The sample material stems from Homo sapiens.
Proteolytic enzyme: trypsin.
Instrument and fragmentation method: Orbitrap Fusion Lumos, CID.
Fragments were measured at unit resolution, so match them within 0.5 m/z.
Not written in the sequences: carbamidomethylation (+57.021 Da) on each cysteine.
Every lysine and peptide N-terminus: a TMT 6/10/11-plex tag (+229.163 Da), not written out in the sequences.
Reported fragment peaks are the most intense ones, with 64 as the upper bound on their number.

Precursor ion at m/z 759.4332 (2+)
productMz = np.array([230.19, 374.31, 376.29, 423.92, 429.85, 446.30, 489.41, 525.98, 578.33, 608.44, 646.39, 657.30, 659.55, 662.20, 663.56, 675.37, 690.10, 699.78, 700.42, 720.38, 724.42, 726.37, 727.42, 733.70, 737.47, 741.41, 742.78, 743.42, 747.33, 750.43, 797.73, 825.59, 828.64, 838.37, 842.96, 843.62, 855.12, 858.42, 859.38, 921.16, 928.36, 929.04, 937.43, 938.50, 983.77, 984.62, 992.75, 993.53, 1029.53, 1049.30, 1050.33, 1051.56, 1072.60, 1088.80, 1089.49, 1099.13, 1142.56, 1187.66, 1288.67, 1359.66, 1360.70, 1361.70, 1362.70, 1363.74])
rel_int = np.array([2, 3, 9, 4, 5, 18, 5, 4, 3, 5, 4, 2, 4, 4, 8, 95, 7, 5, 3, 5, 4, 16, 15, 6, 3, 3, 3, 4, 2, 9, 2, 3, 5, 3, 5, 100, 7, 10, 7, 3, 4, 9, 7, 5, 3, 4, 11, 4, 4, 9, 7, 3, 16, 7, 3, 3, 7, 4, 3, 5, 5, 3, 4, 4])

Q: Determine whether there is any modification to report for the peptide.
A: None to report.

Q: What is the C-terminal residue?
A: Lysine, symbol K.

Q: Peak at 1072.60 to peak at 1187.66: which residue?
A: The two peaks differ by 115.06; this matches aspartate (D), residue mass 115.03.

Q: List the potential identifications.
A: TDGGDPSGLLK, confident, 99%

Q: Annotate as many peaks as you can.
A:
- 843.62: y(6)
- 675.37: b(5)
- 446.30: b(2)
- 1072.60: y(9)
- 376.29: y(1)
- 750.43: p-H2O²⁺
- 859.38: b(7)
- 1142.56: b(10)
- 489.41: y(2)
- 659.55: y(4)
- 1029.53: b(9)
- 1187.66: y(10)
- 825.59: y(6)-H2O
- 657.30: b(5)-H2O

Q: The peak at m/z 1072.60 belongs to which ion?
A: The peak at m/z 1072.60 is y(9): the last 9 residues (GGDPSGLLK), charge 1+.

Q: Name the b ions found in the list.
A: b2, b5, b7, b9 and b10.

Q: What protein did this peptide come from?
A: 5-aminolevulinate synthase, non-specific, mitochondrial (ALAS1, P13196), residues 158 to 168.

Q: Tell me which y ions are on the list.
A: y1, y2, y4, y6, y9 and y10.